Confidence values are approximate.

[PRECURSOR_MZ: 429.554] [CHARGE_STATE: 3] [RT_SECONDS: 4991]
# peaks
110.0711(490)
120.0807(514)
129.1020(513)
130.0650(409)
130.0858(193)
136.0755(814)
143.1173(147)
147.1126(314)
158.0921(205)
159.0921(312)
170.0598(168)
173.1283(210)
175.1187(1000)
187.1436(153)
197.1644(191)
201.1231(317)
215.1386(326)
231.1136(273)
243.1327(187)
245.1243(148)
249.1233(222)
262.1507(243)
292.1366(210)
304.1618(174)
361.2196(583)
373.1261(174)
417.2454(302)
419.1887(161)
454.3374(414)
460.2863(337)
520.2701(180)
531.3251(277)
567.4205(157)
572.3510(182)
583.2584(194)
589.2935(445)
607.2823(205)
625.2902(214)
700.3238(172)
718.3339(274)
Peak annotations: 175.1187 y(1); 262.1507 y(2); 361.2196 y(3); 460.2863 y(4); 531.3251 y(5); 625.2902 b(6); 158.0921 y(1)-NH3; 245.1243 y(2)-NH3; 607.2823 b(6)-H2O; 110.0711 imm H
Assignment: DTLHSAMAVVSR
Probability: 99%
Alternative assignments: none
Modified residues: none
Chemical formula: C53H91N17O18S
Backbone bonds with an ion: 6 of 11
Protein's organism: Mus musculus
Measured neutral mass: 1285.640 Da
Probable second peptide in the scan: KLVIIEGDLER (3+), giving 304.1618 y(2); 417.2454 y(3); 454.3374 b(4); 567.4205 b(5); 589.2935 y(5); 718.3339 y(6)

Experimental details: The material is from Mus musculus. Protease used: trypsin. Spectra were acquired by HCD fragmentation; the instrument was Orbitrap Exploris 480.